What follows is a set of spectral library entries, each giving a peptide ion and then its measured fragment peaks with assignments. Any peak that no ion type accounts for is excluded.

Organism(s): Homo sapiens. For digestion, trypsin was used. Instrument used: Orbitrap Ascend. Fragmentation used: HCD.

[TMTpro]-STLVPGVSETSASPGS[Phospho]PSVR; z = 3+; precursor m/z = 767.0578
155.0814 [13] "int PG"
171.0762 [3] "int TS-H2O"
175.1187 [8] "y1"
189.0867 [2] "int TS"
217.0817 [4] "int SE"
254.1497 [9] "int VPG"
274.1870 [2] "y2"
341.1815 [5] "int PGVS"
392.2464 [5] "b1"
458.2717 [24] "y4"
470.2242 [4] "int PGVSE"
475.2834 [2] "b2-H2O"
493.2941 [8] "b2"
571.2727 [2] "int PGVSET"
578.3830 [4] "a3"
584.3151 [4] "y6-H3PO4"
588.3674 [3] "b3-H2O"
606.3783 [35] "b3"
677.4520 [8] "a4"
681.3676 [24] "y7-H3PO4"
682.2936 [3] "y6"
705.4467 [100] "b4"
779.3441 [15] "y7"
839.4363 [9] "y9-H3PO4"
859.5204 [11] "b6"
866.3760 [7] "y8"
926.4683 [9] "y10-H3PO4"
937.4128 [4] "y9"
958.5884 [9] "b7"
1024.4448 [5] "y10"
1027.5165 [8] "y11-H3PO4"
1045.6222 [2] "b8"
1125.4906 [4] "y11"
1156.5603 [2] "y12-H3PO4"
1243.5911 [5] "y13-H3PO4"
1341.5677 [2] "y13"
1496.7325 [2] "y16-H3PO4"
Assignment confidence: almost certain

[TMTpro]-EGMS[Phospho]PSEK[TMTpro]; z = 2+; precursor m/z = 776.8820
305.2140 [4] "intact tag"
406.2623 [2] "a1"
434.2572 [10] "b1"
451.3202 [8] "y1"
491.2788 [4] "b2"
580.3633 [3] "y2"
594.3246 [3] "a3"
622.3195 [5] "b3"
667.3950 [2] "y3"
691.3408 [30] "b4-H3PO4"
727.8939 [100] "parent-H3PO4++"
746.4373 [2] "y4-H2O"
764.4475 [32] "y4"
767.8774 [5] "parent-H2O++"
788.3943 [1] "b5-H3PO4"
833.4697 [4] "y5-H3PO4"
875.4256 [1] "b6-H3PO4"
955.3923 [1] "b6-H2O"
964.5103 [2] "y6-H3PO4"
1004.4679 [4] "b7-H3PO4"
1021.5330 [5] "y7-H3PO4"
1084.4318 [1] "b7-H2O"
1102.4462 [1] "b7"
1119.5083 [2] "y7"
Assignment confidence: almost certain